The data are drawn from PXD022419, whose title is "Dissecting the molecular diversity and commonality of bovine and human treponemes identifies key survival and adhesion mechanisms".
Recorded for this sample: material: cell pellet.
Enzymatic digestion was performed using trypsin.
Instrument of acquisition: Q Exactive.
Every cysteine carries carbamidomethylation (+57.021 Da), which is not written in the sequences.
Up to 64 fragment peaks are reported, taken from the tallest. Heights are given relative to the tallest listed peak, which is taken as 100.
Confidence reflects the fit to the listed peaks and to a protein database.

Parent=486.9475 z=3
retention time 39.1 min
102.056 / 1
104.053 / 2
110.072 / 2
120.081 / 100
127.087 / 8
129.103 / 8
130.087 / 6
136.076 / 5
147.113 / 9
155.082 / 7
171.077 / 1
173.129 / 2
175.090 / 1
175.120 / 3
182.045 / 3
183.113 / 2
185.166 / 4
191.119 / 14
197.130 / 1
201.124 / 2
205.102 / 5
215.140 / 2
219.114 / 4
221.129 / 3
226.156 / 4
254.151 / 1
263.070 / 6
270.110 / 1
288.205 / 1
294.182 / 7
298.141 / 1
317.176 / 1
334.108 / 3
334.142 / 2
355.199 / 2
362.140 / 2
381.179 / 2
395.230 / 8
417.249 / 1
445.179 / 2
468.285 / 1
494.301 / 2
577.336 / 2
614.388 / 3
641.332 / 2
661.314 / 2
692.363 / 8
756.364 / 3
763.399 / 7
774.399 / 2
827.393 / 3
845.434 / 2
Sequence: GPVIVTDYPKEIK (0.90)
Elemental formula: C68H111N15O20
Calculated mass: 1457.8130 Da
Error: +5.3 ppm
Explained intensity: 19%
Bond coverage: 4 of 12
Observed mass: 1457.821 Da
Residues the ladder does not order: G1-P2, I4-Y8, P9-I12
Fragment matches: y(1) = 147.11, y(1)-H2O = 129.10, a(2) = 127.09, b(2) = 155.08, y(1)-NH3 = 130.09, Y immonium = 136.08, a(3) = 226.16, y(5) = 614.39, b(8) = 845.43, b(3) = 254.15, E immonium = 102.06
Probably mixed in: FADM[Oxidation]VTFK (2+), giving b(2) = 219.11, y(2) = 294.18, b(3) = 334.14, y(3) = 395.23, y(4) = 494.30, y(5) = 641.33, y(6) = 756.36